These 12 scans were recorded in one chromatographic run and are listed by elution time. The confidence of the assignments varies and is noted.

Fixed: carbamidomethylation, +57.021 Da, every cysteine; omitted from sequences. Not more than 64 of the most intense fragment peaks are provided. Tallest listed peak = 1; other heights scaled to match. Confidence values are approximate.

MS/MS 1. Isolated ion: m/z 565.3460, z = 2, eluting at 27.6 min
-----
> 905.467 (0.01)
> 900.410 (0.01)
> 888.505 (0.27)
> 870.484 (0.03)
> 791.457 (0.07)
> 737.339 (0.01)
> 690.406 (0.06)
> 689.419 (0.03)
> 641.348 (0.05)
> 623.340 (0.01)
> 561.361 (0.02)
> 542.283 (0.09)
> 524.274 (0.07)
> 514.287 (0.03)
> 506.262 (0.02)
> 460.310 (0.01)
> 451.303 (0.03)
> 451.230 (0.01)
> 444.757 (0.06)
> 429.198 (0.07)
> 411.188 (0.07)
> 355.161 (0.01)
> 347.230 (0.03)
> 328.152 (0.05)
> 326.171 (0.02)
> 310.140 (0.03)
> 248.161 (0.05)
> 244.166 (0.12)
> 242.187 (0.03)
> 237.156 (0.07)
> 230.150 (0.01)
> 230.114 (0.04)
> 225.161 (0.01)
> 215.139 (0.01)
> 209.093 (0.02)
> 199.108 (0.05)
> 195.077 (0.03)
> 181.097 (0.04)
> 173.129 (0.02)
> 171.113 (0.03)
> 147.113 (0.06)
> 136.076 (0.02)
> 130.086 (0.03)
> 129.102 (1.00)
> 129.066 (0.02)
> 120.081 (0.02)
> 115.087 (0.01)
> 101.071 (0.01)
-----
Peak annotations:
mz,ion
147.113,y1
248.161,y2
347.230,y3
460.310,y4
561.361,y5
690.406,y6
791.457,y7
888.505,y8
444.757,y8++
242.187,b2
129.102,y1-H2O
130.086,y1-NH3
230.150,y2-H2O
225.161,b2-NH3
310.140,internal PTE-H2O
328.152,internal PTE
429.198,internal PTET
542.283,internal PTETL
641.348,internal PTETLV
Proposed peptide: LKPTETLVTK (99%)
Modified residues: none
Monoisotopic mass: 1128.6754 Da
Precursor error: +1.8 ppm
Explained intensity: 69%
Bond coverage: 8 of 9
Protein: V-type ATP synthase alpha chain (atpA, S6A0N7)
Measured neutral mass: 1128.677 Da

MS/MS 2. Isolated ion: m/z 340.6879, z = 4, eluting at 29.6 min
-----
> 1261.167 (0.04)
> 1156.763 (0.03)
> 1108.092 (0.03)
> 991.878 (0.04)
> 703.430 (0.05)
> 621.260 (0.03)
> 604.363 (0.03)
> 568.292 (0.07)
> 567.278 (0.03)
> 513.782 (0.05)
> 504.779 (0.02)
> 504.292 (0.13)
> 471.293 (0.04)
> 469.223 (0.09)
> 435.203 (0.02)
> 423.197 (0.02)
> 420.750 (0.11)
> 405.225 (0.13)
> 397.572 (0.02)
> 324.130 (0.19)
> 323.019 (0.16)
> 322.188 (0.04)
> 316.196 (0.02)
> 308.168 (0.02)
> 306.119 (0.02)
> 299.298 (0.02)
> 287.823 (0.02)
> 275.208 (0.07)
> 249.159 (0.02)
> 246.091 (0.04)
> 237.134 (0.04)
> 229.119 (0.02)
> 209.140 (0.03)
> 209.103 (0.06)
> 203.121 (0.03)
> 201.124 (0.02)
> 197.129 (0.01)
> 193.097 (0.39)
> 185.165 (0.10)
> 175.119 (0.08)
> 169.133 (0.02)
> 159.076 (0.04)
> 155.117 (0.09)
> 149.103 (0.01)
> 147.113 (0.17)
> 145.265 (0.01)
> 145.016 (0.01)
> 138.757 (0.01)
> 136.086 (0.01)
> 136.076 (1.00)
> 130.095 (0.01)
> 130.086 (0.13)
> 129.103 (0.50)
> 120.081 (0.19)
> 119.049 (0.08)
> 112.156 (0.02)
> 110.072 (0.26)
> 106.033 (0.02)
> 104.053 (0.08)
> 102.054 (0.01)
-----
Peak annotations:
mz,ion
147.113,y1
275.208,y2
604.363,y5
703.430,y6
420.750,y7++
513.782,y9++
129.103,y1-H2O
130.086,y1-NH3
504.779,y9-H2O++
193.097,a2
201.124,internal SI
209.103,internal AH
209.140,internal HV-CO
229.119,internal ID
237.134,internal HV
324.130,internal DAH
423.197,internal DAHV
102.054,Imm-E
110.072,Imm-H
136.076,Imm-Y
Proposed peptide: GYIDAHVESIKK (99%)
Modified residues: none
Monoisotopic mass: 1358.7194 Da
Precursor error: +2.3 ppm
Explained intensity: 63%
Bond coverage: 6 of 11
Protein: Outer membrane protein assembly factor BamA (TPE_0344, S5ZS06)
Measured neutral mass: 1358.722 Da

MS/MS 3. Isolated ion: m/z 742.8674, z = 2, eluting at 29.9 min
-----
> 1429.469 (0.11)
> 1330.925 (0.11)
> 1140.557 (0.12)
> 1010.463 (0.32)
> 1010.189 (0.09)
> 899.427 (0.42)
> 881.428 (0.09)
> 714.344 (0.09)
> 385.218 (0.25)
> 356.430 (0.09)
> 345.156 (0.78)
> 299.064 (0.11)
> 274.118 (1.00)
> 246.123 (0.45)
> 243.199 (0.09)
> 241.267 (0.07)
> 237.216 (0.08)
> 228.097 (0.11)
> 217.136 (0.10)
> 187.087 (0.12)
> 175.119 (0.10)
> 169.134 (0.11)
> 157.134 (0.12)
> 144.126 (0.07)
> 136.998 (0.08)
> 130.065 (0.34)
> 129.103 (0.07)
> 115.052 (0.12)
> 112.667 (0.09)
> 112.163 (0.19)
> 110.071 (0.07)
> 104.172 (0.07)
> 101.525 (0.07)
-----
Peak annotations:
mz,ion
385.218,y3
714.344,y7
899.427,y10
1140.557,y12
274.118,b2
345.156,b3
129.103,y1-H2O
881.428,y10-H2O
1010.463,y11-NH3
246.123,a2
110.071,Imm-H
Proposed peptide: SWALQGGAGSGQHTK (90%)
Modified residues: none
Monoisotopic mass: 1483.7168 Da
Precursor error: +2.3 ppm
Explained intensity: 60%
Bond coverage: 5 of 14
Protein: 3-hydroxyacid dehydrogenase (TPE_2051, S5ZW25)
Measured neutral mass: 1483.720 Da

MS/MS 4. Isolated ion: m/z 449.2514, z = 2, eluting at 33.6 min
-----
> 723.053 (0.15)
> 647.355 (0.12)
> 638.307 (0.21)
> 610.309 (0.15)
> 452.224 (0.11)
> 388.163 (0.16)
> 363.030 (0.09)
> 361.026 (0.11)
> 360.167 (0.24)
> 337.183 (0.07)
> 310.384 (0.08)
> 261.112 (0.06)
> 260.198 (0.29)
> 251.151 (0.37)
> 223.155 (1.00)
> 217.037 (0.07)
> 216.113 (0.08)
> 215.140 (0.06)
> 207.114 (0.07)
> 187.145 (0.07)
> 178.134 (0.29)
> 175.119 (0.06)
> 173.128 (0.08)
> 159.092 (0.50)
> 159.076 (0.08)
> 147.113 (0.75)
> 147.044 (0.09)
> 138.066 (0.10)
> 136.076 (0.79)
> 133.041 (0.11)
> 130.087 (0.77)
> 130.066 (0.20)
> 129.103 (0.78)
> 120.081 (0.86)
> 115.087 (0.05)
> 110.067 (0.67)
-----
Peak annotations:
mz,ion
147.113,y1
260.198,y2
647.355,y6
251.151,b2
452.224,b5
638.307,b6
129.103,y1-H2O
130.087,y1-NH3
223.155,a2
610.309,a6
388.163,internal GSGW
159.092,Imm-W
Proposed peptide: HIGSGWIK (98%)
Modified residues: none
Monoisotopic mass: 896.4868 Da
Precursor error: +1.6 ppm
Explained intensity: 53%
Bond coverage: 4 of 7
Protein: Alpha-1,4 glucan phosphorylase (glgP, S5ZNQ0)
Measured neutral mass: 896.488 Da

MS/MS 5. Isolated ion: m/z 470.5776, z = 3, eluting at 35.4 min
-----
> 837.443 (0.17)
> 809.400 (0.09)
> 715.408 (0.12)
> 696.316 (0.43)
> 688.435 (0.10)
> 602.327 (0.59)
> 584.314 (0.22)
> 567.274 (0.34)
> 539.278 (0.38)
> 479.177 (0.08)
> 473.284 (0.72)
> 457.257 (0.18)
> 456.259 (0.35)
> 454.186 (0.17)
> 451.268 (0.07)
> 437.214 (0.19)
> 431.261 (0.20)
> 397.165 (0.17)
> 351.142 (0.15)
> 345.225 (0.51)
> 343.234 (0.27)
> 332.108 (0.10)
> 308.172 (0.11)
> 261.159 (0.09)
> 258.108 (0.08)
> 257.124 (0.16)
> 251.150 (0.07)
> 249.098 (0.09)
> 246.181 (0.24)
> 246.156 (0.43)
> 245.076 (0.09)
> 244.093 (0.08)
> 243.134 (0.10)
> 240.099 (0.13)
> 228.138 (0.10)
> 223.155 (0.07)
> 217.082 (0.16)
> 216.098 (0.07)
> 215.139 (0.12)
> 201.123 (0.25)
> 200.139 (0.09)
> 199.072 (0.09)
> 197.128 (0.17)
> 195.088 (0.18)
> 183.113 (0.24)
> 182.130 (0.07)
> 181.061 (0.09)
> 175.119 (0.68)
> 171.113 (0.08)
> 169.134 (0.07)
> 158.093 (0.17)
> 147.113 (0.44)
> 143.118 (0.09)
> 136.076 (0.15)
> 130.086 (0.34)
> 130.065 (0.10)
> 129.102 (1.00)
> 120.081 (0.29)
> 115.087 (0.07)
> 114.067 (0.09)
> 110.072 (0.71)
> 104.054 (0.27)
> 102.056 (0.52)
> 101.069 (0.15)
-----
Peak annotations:
mz,ion
147.113,y1
246.181,y2
837.443,y7
129.102,y1-H2O
130.086,y1-NH3
201.123,a2
102.056,Imm-E
120.081,Imm-F
Proposed peptide: LDESKTDDFLVK (90%)
Modified residues: none
Monoisotopic mass: 1408.7086 Da
Precursor error: +1.7 ppm
Explained intensity: 23%
Bond coverage: 3 of 11
Protein: Outer membrane efflux protein (TPE_0412, S5ZY33)
Measured neutral mass: 1408.711 Da
Likely co-fragmented peptide: MQHGLELEQVAR/3 at m/z 470.91, with y1 175.119, y2 246.156, y3 345.225, b3 397.165, b4 454.186, y4 473.284, b5 567.274, y5 602.327, b6 696.316, y6 715.408, b7 809.400

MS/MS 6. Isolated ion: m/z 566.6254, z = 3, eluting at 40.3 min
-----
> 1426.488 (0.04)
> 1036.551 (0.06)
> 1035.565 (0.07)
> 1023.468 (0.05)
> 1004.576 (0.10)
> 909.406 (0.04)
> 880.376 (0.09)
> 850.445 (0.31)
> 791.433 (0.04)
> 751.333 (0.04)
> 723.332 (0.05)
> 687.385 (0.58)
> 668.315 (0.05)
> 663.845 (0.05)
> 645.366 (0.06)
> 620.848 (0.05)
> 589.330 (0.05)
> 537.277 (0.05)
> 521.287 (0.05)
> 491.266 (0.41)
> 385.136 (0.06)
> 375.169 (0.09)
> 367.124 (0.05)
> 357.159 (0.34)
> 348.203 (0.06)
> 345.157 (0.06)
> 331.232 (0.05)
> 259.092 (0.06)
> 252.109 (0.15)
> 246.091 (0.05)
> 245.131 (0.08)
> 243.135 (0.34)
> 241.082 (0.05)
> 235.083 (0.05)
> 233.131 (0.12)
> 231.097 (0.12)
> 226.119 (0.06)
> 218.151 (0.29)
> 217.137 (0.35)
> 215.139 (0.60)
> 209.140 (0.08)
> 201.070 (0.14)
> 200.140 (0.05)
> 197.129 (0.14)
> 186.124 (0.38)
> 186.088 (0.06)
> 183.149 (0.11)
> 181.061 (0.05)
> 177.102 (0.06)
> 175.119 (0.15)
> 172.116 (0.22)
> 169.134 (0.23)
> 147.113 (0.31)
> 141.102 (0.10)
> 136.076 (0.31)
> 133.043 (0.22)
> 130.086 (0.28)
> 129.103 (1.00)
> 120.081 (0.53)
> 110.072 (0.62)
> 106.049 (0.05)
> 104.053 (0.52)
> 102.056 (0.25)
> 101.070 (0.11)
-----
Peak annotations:
mz,ion
147.113,y1
218.151,y2
331.232,y3
491.266,y4
687.385,y6
850.445,y7
1035.565,y9
663.845,y12++
243.135,b2
129.103,y1-H2O
130.086,y1-NH3
200.140,y2-H2O
215.139,a2
345.157,internal CIA
357.159,internal PVC
102.056,Imm-E
120.081,Imm-F
133.043,Imm-C(cam)
136.076,Imm-Y
Proposed peptide: IEESGFGKYPVCIAK (99%)
Modified residues: only the fixed ones
Monoisotopic mass: 1696.8494 Da
Precursor error: +2.9 ppm
Explained intensity: 54%
Bond coverage: 9 of 14
Protein: Formate--tetrahydrofolate ligase (fhs, S6A2T9)
Measured neutral mass: 1696.854 Da

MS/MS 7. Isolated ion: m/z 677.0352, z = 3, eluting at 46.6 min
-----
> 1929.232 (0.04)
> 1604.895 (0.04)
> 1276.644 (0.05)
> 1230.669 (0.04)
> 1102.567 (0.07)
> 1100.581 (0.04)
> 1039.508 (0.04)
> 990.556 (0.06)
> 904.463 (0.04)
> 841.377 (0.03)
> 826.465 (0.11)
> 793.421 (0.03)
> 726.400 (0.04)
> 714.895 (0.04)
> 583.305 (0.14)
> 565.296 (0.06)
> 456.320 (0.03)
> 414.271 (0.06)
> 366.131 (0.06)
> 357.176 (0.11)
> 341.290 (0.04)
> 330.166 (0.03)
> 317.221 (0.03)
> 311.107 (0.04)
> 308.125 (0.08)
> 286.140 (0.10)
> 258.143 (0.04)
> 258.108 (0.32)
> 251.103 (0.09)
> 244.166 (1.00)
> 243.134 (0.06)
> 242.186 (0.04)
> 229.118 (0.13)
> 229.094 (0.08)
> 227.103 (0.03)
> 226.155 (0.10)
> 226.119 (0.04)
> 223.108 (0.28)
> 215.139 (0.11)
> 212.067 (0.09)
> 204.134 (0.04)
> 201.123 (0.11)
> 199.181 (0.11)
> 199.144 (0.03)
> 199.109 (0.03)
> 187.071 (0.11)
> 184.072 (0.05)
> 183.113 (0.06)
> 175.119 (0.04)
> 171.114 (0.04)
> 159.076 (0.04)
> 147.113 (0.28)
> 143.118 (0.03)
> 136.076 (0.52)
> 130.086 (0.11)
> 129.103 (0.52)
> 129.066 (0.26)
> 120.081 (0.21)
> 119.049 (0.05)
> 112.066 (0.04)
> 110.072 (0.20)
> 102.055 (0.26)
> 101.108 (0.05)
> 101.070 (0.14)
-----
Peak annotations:
mz,ion
147.113,y1
244.166,y2
826.465,y7
1102.567,y9
1230.669,y10
129.066,b2
258.108,b3
357.176,b4
129.103,y1-H2O
130.086,y1-NH3
226.155,y2-H2O
101.070,a2
286.140,internal GEV
330.166,internal VET
583.305,internal PELKD
101.108,Imm-K
102.055,Imm-E
120.081,Imm-F
Proposed peptide: AGEVVETLKEFPELKDPK (90%)
Modified residues: none
Monoisotopic mass: 2028.0779 Da
Precursor error: +2.9 ppm
Explained intensity: 53%
Bond coverage: 8 of 17
Protein: V-type ATP synthase alpha chain (atpA, S6A0N7)
Measured neutral mass: 2028.084 Da

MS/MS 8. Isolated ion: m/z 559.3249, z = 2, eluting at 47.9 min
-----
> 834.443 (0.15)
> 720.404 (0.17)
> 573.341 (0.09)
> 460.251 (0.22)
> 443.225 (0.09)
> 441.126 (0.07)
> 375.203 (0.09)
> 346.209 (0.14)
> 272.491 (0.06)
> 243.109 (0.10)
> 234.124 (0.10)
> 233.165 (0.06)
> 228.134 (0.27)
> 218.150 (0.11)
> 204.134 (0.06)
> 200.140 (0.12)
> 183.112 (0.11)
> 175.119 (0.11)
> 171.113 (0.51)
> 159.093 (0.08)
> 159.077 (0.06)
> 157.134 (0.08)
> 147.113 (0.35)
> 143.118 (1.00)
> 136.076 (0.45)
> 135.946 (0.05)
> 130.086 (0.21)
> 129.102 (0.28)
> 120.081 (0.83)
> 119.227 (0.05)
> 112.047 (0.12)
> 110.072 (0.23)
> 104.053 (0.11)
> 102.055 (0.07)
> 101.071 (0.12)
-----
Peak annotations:
mz,ion
147.113,y1
218.150,y2
346.209,y4
460.251,y5
573.341,y6
720.404,y7
834.443,y8
171.113,b2
129.102,y1-H2O
130.086,y1-NH3
200.140,y2-H2O
443.225,y5-NH3
143.118,a2
228.134,internal LN
243.109,internal NGA
375.203,internal LNF
120.081,Imm-F
Proposed peptide: AVLNFLNGAAK (99%)
Modified residues: none
Monoisotopic mass: 1116.6291 Da
Precursor error: +5.5 ppm
Explained intensity: 70%
Bond coverage: 8 of 10
Protein: Methyltransferase (TPE_2144, S6A1E9)
Measured neutral mass: 1116.635 Da

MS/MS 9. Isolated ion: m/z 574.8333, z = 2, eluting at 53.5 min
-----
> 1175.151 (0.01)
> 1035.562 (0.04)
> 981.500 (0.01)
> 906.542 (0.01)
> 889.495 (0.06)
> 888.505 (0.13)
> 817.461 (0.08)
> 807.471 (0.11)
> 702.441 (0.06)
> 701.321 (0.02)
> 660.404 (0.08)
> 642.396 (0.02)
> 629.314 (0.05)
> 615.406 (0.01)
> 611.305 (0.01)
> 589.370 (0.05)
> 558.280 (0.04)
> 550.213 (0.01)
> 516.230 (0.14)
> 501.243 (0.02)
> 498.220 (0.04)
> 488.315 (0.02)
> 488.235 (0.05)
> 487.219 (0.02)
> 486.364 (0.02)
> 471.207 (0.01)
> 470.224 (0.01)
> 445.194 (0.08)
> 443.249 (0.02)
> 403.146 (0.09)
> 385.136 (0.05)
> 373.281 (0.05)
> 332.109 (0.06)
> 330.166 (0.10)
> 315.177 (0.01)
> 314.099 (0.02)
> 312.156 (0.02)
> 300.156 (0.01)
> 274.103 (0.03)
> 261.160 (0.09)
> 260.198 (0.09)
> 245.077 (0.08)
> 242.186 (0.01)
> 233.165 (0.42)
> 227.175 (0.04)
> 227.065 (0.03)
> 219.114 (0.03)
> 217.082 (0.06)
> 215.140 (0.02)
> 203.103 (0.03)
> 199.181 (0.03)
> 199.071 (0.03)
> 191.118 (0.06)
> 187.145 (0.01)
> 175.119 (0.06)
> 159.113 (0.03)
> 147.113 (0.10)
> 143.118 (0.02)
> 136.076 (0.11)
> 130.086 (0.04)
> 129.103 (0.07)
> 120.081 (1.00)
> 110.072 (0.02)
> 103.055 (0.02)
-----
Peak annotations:
mz,ion
147.113,y1
260.198,y2
373.281,y3
486.364,y4
615.406,y5
702.441,y6
817.461,y7
888.505,y8
1035.562,y9
261.160,b2
129.103,y1-H2O
130.086,y1-NH3
242.186,y2-H2O
233.165,a2
191.118,internal FA-CO
199.071,internal SE-H2O
199.181,internal LI-CO
217.082,internal SE
219.114,internal FA
227.175,internal LI
274.103,internal ADS
312.156,internal SEL-H2O
314.099,internal DSE-H2O
330.166,internal SEL
332.109,internal DSE
403.146,internal ADSE
443.249,internal SELI
445.194,internal DSEL
120.081,Imm-F
Proposed peptide: LFADSELILK (99%)
Modified residues: none
Monoisotopic mass: 1147.6489 Da
Precursor error: +2.8 ppm
Explained intensity: 69%
Bond coverage: 9 of 9
Protein: proton-translocating NAD(P)(+) transhydrogenase (TPE_1738, S5ZNP3)
Measured neutral mass: 1147.652 Da

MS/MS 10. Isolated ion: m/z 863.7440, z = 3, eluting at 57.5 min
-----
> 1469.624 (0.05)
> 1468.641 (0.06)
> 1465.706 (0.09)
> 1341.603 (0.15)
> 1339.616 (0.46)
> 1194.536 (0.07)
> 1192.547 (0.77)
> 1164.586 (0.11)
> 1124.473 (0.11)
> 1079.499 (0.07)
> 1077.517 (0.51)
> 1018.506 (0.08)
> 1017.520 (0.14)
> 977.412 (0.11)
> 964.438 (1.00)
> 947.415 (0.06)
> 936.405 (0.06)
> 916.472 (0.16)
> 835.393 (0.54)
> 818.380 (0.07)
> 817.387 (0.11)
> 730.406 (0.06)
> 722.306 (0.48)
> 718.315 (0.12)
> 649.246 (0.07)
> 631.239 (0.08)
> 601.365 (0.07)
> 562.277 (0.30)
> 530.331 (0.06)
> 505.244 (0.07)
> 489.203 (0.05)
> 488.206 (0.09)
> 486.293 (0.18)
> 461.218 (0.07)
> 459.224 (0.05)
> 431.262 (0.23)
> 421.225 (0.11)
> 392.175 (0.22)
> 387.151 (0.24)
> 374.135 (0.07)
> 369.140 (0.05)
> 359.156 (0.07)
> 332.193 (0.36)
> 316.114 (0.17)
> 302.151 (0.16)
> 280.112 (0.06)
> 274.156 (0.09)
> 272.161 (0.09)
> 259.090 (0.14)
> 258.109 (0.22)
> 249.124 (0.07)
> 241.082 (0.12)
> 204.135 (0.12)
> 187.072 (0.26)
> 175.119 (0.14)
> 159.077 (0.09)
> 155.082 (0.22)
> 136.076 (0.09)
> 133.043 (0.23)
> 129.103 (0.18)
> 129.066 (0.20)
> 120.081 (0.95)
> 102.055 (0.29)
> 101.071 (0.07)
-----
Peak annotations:
mz,ion
204.135,y2
332.193,y4
431.262,y5
530.331,y6
601.365,y7
730.406,y8
916.472,y10
1017.520,y11
1164.586,y12
1465.706,y15
718.315,b7
817.387,b8
977.412,b9
489.203,b9++
1124.473,b10
129.103,y1-H2O
421.225,y9-H2O++
133.043,a1
302.151,internal FPG
316.114,internal GEE
102.055,Imm-E
120.081,Imm-F
Proposed peptide: CKVEGSGVCFPGFFTGEEAVVGAGK (99%)
Modified residues: only the fixed ones
Monoisotopic mass: 2588.2039 Da
Precursor error: +2.4 ppm
Explained intensity: 34%
Bond coverage: 13 of 24
Protein: Glycine reductase complex proprotein GrdE2 (grdE-2, S6A1E5)
Measured neutral mass: 2588.210 Da
Likely co-fragmented peptide: AGEEFDIELCGLGCR/2 at m/z 863.38, with b2 129.066, y1 175.119, b3 258.109, b4 387.151, y5 562.277, b6 649.246, y6 722.306, y7 835.393, y8 964.438, y9 1077.517, y10 1192.547, y11 1339.616

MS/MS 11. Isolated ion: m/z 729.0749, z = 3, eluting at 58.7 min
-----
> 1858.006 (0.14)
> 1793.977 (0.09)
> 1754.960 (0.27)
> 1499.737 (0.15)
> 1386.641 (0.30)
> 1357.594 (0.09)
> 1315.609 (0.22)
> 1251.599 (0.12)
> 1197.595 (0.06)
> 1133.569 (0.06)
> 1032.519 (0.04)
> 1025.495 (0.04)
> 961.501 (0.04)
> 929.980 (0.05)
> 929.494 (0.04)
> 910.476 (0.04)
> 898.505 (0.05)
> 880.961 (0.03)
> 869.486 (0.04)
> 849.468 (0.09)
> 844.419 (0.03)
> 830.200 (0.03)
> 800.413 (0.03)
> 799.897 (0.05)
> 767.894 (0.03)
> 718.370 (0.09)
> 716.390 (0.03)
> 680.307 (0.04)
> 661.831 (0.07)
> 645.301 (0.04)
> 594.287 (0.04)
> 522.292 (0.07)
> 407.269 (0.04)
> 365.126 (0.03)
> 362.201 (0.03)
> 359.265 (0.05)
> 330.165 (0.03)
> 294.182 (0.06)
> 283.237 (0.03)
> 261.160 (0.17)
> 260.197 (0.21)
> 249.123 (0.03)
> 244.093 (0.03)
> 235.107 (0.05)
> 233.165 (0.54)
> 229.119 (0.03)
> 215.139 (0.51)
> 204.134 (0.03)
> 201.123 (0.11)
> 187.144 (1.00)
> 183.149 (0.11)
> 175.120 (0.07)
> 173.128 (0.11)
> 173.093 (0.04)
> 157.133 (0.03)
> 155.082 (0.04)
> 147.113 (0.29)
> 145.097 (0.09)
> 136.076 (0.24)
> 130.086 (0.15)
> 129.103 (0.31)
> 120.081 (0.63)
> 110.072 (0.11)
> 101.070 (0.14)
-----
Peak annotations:
mz,ion
147.113,y1
260.197,y2
359.265,y3
1858.006,y16
929.494,y16++
215.139,b2
129.103,y1-H2O
130.086,y1-NH3
407.269,b4-H2O
187.144,a2
101.070,Imm-Q
120.081,Imm-F
Proposed peptide: TILPPFDRDLAM(+15.99)QQALVLK (90%)
Modified residues: oxidation on M12
Monoisotopic mass: 2184.1977 Da
Precursor error: +2.4 ppm
Explained intensity: 45%
Bond coverage: 5 of 18
Protein: Dihydrolipoyl dehydrogenase (lpdA, S5ZZX2)
Measured neutral mass: 2184.203 Da

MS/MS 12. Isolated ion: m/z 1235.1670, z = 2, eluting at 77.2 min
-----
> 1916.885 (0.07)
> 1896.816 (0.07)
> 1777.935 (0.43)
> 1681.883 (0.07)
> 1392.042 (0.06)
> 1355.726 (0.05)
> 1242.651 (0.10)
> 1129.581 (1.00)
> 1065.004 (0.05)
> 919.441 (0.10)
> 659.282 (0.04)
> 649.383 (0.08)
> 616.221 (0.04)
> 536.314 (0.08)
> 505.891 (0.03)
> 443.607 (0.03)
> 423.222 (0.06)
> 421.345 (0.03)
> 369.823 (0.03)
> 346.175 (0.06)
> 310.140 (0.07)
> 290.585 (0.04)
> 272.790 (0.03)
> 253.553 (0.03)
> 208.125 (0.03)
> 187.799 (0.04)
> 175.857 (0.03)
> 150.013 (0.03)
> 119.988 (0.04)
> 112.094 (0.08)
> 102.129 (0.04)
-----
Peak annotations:
mz,ion
919.441,y8
1129.581,y10
1242.651,y11
1355.726,y12
1777.935,y16
346.175,b3-H2O
649.383,internal PPDLLL
Proposed peptide: LYSLGGTPPDLLLPLPGCPFVSR (60%); or something unlisted (40%)
Measured neutral mass: 2468.319 Da

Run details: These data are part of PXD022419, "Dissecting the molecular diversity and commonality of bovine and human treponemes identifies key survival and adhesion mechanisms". Recorded for this sample: organism: Treponema pedis; material: cell pellet. Digest: trypsin. Note that the instrument was Q Exactive.